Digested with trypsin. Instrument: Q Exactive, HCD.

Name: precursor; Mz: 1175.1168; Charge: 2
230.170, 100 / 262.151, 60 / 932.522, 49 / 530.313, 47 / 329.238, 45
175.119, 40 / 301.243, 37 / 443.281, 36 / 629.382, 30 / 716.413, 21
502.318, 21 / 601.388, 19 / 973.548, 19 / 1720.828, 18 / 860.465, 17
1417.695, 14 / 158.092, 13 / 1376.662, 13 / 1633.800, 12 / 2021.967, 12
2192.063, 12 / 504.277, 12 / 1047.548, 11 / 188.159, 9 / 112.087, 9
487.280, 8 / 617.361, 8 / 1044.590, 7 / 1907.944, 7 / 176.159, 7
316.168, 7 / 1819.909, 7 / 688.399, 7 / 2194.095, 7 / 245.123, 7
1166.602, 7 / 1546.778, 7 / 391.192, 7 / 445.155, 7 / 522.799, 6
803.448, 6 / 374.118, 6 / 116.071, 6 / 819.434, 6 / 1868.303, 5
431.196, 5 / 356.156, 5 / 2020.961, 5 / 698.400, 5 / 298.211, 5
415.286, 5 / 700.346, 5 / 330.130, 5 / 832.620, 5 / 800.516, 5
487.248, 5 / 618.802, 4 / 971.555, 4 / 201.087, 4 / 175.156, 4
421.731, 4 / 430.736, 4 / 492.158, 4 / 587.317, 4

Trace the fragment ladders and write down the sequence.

A precursor at m/z 1175.1168 with charge 2+ means a neutral mass of 2348.219 Da.

y ions: C-terminus first, starting mass water plus a proton (19.018):
y1 175.119: +156.101 = R
y2 262.151: +87.032 = S
y3 391.192: +129.041 = E
y4 504.277: +113.085 = L/I
y5 617.361: +113.084 = L/I
y6 688.399: +71.038 = A
y7 819.434: +131.035 = M
y8 932.522: +113.088 = L/I
y9 1047.548: +115.026 = D
y? 1376.662: +329.114 = a gap, left open
y? 1546.778: +170.116 = maybe A + V, or G + L/I; order not shown
y? 1633.800: +87.022 = S
y? 1720.828: +87.028 = S
y? 1819.909: +99.081 = V
The last y ion falls 529.32 short of MH+, which corresponds to a gap, left open

In the b series, reading runs from the N-terminus and begins at a proton (1.007):
b1 329.238: +328.231 = V with the terminal +229.16
b2 443.281: +114.043 = N
b3 530.313: +87.032 = S
b4 629.382: +99.069 = V
b5 716.413: +87.031 = S
b6 803.448: +87.035 = S
b7 860.465: +57.017 = G
b8 973.548: +113.083 = L/I
b9 1044.590: +71.042 = A
b? 1417.695: +373.105 = a gap, left open

Joining the ladders at b 1044.590 and y 1047.548: 258.10 = a gap consistent with E + E

These steps get as far as [TMT6plex]-VNSVSSGLA<gap 258.10>DLMALLESR, leaving the gaps open. L is written for L/I.

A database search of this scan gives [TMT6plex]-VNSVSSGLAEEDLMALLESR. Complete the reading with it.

258.10: EE, 258.085 by calculation
The peptide's calculated mass is 2348.210 Da.

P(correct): 0.99
Ion assignments: 230.17 = tag ion, 262.15 = y2, 932.52 = y8, 530.31 = b3, 329.24 = b1, 175.12 = y1, 301.24 = a1, 443.28 = b2, 629.38 = b4, 716.41 = b5, 502.32 = a3, 601.39 = a4, 973.55 = b8, 1720.83 = y16, 860.47 = b7, 1417.70 = b12, 158.09 = y1-17, 1376.66 = y12, 1633.80 = y15, 504.28 = y4, 1047.55 = y9, 112.09 = immonium R-17, 617.36 = y5, 1044.59 = b9, 316.17 = internal LMA, 1819.91 = y17, 688.40 = y6, 245.12 = y2-17, 1166.60 = precursor-17^2, 1546.78 = y14, 391.19 = y3, 445.16 = internal AEED, 803.45 = b6, 374.12 = internal EED, 819.43 = y7, 431.20 = internal DLMA, 698.40 = b5-18, 298.21 = internal ALL, 415.29 = a2, 330.13 = internal AEE, 487.25 = y4-17, 201.09 = internal AE